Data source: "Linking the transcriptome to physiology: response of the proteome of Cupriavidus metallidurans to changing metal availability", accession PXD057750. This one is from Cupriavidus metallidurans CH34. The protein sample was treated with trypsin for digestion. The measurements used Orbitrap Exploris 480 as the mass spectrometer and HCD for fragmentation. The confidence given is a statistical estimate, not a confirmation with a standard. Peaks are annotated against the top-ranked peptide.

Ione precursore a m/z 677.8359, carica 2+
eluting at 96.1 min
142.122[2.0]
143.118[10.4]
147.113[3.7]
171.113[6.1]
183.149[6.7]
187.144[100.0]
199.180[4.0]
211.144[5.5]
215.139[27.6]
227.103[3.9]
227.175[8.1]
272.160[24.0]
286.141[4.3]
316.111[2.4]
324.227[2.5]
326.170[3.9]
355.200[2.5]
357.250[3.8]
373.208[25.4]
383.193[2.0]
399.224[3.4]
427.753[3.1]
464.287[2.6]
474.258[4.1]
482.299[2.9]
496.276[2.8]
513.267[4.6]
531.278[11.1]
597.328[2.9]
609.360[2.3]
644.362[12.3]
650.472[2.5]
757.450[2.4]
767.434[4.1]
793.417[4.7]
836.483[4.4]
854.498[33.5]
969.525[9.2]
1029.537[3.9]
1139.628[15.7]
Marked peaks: 793.42 -> y7 | 316.11 -> b3
Peptide: AEDFVYVLGEGR (60%); none of these (40%)
Observed mass: 1353.657 Da
Further peaks fit a co-eluting peptide: TLGLDPILGTPEK, charge 2, m/z 677.38; its peaks: 147.11 -> y1 | 215.14 -> b2 | 272.16 -> b3 | 373.21 -> y3 | 474.26 -> y4 | 531.28 -> y5 | 597.33 -> b6 | 644.36 -> y6 | 757.45 -> y7 | 854.50 -> y8 | 969.53 -> y9 | 1139.63 -> y11